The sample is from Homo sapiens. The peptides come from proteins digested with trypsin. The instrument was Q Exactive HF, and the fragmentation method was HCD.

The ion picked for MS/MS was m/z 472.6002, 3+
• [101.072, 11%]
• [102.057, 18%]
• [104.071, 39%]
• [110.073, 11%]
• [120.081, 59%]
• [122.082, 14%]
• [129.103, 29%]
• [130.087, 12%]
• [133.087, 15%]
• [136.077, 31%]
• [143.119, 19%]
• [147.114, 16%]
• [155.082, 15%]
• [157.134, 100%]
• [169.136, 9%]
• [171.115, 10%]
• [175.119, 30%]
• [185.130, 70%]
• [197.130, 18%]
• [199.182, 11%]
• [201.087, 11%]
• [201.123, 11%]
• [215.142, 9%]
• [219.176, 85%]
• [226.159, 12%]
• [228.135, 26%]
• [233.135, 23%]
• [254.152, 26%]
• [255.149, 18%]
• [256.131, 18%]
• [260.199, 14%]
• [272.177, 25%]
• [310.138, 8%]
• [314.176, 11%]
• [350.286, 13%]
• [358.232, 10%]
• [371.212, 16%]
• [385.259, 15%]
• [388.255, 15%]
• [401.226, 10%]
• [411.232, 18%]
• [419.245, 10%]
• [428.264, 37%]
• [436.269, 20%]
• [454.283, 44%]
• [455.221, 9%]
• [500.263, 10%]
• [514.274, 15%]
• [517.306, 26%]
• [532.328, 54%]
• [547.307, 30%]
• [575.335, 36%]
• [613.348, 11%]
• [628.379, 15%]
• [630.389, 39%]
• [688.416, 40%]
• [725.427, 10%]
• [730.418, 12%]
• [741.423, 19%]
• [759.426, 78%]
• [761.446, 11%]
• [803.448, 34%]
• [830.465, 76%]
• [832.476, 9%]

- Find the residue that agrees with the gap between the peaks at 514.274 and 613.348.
  The spacing of 99.074 matches valine (V), whose residue mass is 99.068.

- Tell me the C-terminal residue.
  It is arginine (R).

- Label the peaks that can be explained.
  120.08 Imm-F; 532.33 y4+; 688.42 y6+; 803.45 y7+; 175.12 y1+; 254.15 internal PGV; 272.18 y2+; 233.14 a2+; 255.15 y2-NH3+; 197.13 b2-CH4SO+; 385.26 y3+; 514.27 b5+; 613.35 b6+; 314.18 internal VVD

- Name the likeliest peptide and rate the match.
  M(+15.99)IPGVVDGVFLPR - 98%

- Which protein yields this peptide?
  Cocaine esterase (CES2, O00748), residues 309 to 321.

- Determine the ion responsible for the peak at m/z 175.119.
  It is y1+ at m/z 175.119: the last residue (R), charge 1+.